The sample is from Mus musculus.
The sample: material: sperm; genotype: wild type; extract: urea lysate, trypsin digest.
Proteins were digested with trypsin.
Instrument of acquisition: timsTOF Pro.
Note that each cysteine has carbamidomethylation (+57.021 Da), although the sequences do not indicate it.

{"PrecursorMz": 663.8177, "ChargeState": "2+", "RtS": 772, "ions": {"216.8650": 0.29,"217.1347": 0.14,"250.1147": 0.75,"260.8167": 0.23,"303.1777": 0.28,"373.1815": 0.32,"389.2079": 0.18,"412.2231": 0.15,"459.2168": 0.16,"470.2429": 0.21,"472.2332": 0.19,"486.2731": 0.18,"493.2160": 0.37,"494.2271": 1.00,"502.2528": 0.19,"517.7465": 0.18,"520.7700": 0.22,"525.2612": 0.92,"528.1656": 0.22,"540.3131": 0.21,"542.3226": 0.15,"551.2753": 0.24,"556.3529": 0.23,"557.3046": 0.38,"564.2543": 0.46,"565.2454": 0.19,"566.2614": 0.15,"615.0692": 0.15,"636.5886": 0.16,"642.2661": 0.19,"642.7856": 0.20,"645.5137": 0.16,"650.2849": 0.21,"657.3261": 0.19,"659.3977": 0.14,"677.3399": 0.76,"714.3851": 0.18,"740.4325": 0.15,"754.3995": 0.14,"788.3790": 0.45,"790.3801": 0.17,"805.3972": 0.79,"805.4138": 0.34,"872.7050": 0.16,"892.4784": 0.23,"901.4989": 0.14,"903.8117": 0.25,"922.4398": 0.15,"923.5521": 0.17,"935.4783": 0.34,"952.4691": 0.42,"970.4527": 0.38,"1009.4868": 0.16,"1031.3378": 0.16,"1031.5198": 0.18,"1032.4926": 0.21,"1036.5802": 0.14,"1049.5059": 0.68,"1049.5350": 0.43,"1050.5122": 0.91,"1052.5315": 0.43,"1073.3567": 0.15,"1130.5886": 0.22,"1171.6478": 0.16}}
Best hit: NYPFQIACWK 99%
Modified residues: only the fixed ones
Mass error: -1.4 ppm
Matched intensity: 35%
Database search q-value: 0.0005
Source protein: 4-trimethylaminobutyraldehyde dehydrogenase (Aldh9a1, Q9JLJ2)
Protein's organism: Mus musculus
Order not fixed by the main ion series: N1-Y2, C8-K10
Annotation: 493.2160: y3, 564.2543: y4, 677.3399: y5, 805.3972: y6, 952.4691: y7, 1049.5350: y8, 525.2612: y8++, 650.2849: b5, 788.3790: y6-NH3, 1032.4926: y8-NH3, 250.1147: a2, 373.1815: int. PFQ, 557.3046: int. PFQIA